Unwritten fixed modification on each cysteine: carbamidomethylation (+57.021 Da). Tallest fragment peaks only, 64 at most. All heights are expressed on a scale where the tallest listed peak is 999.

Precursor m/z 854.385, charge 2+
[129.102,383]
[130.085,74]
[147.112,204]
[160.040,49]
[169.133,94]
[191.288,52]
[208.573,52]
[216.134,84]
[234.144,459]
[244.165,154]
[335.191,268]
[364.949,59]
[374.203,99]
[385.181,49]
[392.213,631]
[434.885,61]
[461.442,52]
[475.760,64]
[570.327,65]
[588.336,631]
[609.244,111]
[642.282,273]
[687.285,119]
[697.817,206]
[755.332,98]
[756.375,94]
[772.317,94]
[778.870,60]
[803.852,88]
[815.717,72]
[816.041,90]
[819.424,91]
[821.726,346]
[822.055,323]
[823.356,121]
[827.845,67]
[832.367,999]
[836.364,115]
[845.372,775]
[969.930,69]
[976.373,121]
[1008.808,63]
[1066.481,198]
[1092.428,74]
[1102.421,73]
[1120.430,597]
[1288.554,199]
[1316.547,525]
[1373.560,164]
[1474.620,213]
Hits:
1. TPDRGDCSSGSPVGTSK | confident, 99%
Chemical formula: C66H110N22O29S; Calculated monoisotopic mass: 1706.7530 Da; Intensity explained: 69%; Protein: Histone-lysine N-methyltransferase, H3 lysine-36 specific (Nsd1, O88491); Protein's organism: Mus musculus; Measured neutral mass: 1706.755 Da; Residues the ladder does not order: R4-D6, C7-S8, G10-S11
Marked peaks:
845.37 → parent-H2O^2
392.21 → y4
588.34 → y6
1120.43 → b11
1316.55 → b13
234.14 → y2
129.10 → y1-H2O
642.28 → b6
335.19 → y3
1474.62 → b15
697.82 → y14^2
147.11 → y1
1288.55 → a13
1066.48 → y11
1373.56 → b14
976.37 → b9
687.29 → b14^2
609.24 → b12^2
374.20 → y4-H2O
755.33 → y15^2
772.32 → b16-H2O^2
819.42 → y9
803.85 → y16^2
216.13 → y2-H2O
1092.43 → a11
130.09 → y1-NH3
1102.42 → b11-H2O
570.33 → y6-H2O

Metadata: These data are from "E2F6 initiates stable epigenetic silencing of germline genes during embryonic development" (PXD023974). The sample material stems from Mus musculus. Sample conditions: strain: E14TG2a embryonic stem cells; material: nuclear extract; genotype: 3xHA-E2F6 expressing; treatment: anti-HA immunoprecipitation. Data acquired on Q Exactive Plus.